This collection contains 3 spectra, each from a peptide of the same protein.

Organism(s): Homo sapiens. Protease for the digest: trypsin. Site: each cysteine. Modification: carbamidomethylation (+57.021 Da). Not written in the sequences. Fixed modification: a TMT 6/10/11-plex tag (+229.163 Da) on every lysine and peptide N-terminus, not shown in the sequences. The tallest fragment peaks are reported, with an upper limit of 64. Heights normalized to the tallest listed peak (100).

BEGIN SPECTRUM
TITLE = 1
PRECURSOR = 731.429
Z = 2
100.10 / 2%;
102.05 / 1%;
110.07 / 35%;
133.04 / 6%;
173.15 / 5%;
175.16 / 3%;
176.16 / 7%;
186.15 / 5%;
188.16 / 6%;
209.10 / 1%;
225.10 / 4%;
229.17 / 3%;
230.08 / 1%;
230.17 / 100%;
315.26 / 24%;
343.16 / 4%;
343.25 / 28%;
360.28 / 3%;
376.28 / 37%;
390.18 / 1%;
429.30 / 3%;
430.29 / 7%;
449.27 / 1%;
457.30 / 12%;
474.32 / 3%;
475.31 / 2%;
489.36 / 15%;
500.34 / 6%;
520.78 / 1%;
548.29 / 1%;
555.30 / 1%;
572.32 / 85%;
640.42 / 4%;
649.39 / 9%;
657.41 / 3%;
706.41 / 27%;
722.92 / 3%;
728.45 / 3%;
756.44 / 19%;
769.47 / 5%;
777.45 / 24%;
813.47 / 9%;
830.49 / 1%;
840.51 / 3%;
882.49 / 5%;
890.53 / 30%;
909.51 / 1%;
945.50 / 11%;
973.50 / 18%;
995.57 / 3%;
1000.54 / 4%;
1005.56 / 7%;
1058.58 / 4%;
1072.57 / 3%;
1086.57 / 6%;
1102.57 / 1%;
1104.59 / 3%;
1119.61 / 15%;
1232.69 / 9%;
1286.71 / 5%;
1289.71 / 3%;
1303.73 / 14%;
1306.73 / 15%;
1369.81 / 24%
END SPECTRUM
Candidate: LNDLAGCIK
Certainty: 0.99
Peaks accounted for:
ion	m/z
y1	376.28
y2	489.36
y3	649.39
y4	706.41
y5	777.45
y6	890.53
y7	1005.56
y8	1119.61
b1	343.25
b2	457.30
b3	572.32
b5	756.44
b6	813.47
b7	973.50
b8	1086.57
y8-NH3	1102.57
b3-NH3	555.30
a1	315.26
a2	429.30
a5	728.45
a7	945.50
precursor-NH3^2	722.92
ND internal	230.08
NDL internal	343.16
C(cam) immonium	133.04
intact tag	230.17

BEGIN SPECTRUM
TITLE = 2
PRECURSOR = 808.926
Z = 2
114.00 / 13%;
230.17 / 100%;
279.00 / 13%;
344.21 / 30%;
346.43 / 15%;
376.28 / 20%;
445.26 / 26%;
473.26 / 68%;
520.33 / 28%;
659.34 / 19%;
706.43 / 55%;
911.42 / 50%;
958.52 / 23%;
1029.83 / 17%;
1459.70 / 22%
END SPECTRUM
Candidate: NEWHDSVSGK
Certainty: 0.99
Peaks accounted for:
ion	m/z
y1	376.28
y3	520.33
y5	706.43
y7	958.52
b1	344.21
b2	473.26
b3	659.34
b5	911.42
a2	445.26
intact tag	230.17

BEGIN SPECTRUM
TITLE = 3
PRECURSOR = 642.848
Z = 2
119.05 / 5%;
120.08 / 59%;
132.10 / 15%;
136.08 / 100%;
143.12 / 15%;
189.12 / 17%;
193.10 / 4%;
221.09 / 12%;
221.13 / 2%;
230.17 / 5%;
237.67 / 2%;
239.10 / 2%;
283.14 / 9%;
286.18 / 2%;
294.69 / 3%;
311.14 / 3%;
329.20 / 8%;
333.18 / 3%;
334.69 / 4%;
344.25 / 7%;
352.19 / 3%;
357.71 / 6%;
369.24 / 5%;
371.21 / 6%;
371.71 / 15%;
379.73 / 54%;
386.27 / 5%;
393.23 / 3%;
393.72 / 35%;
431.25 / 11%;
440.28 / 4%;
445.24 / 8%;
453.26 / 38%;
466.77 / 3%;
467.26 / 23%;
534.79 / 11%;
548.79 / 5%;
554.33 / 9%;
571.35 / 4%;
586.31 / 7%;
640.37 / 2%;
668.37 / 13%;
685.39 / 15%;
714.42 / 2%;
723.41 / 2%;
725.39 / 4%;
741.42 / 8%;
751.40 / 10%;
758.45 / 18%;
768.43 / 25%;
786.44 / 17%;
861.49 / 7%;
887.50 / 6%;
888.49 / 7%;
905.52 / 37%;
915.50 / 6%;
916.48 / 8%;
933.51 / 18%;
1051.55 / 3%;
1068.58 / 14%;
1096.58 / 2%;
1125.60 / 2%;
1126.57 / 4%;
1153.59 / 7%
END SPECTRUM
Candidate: RANNTFYGL
Certainty: 0.99
Peaks accounted for:
ion	m/z
y1	132.10
y2	189.12
y3	352.19
b1	386.27
b3	571.35
b4	685.39
b5	786.44
b5^2	393.72
b6	933.51
b6^2	467.26
b7	1096.58
b7^2	548.79
b8	1153.59
b2-NH3	440.28
b3-NH3	554.33
b4-NH3	668.37
b4-NH3^2	334.69
b5-H2O	768.43
b6-H2O	915.50
b6-NH3	916.48
a5	758.45
a6	905.52
a7	1068.58
a8	1125.60
YG-CO internal	193.10
YG internal	221.09
FY-CO internal	283.14
FY internal	311.14
F immonium	120.08
Y immonium	136.08
intact tag	230.17

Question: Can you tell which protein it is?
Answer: Aldehyde dehydrogenase 1A1 (ALDH1A1, P00352).

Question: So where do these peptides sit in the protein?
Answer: NEWHDSVSGK (27-36), LNDLAGCIK (120-128), RANNTFYGL (420-428).

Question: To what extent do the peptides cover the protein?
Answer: 28 of 501 residues covered (6%).